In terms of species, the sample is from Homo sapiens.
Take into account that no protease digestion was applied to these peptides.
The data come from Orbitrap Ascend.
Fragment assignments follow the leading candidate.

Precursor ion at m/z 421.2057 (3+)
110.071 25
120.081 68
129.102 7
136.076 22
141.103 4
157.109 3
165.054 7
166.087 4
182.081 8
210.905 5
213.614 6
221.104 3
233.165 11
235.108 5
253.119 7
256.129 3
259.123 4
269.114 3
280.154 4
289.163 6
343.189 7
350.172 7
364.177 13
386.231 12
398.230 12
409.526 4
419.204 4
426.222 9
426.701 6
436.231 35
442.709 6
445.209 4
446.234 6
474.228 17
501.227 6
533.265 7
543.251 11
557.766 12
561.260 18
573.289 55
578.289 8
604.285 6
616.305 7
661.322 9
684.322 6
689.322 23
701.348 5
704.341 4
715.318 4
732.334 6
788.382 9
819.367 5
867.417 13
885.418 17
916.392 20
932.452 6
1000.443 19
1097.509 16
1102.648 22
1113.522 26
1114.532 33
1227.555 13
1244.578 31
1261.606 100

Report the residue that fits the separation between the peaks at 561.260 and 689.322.
The step is 128.062; glutamine (Q) has residue mass 128.059 and matches it.

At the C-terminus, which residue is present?
Phenylalanine (F)

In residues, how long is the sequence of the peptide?
The peptide is 9 residues long.

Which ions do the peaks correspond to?
y1 +F: 166.087
y3 +NR: 436.231
y4 +H: 573.289
y5 +Q: 701.348
y6 +S: 788.382
b2 +RW: 343.189
b3 +M: 474.228
b4 +S: 561.260
b5 +Q: 689.322
y3-NH3: 419.204
y5-NH3: 684.322
b4-H2O: 543.251
a3: 446.234
a4: 533.265
a5: 661.322
precursor: 1261.606
immonium H: 110.071
immonium F: 120.081

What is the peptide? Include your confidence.
RWMSQHNRF (almost certain, 99%)

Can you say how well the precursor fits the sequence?
From the calculated m/z, 421.2051, an error of +1.4 ppm follows.

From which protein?
Platelet-activating factor acetylhydrolase IB subunit alpha2 (PAFAH1B2, P68402), residues 23 to 31.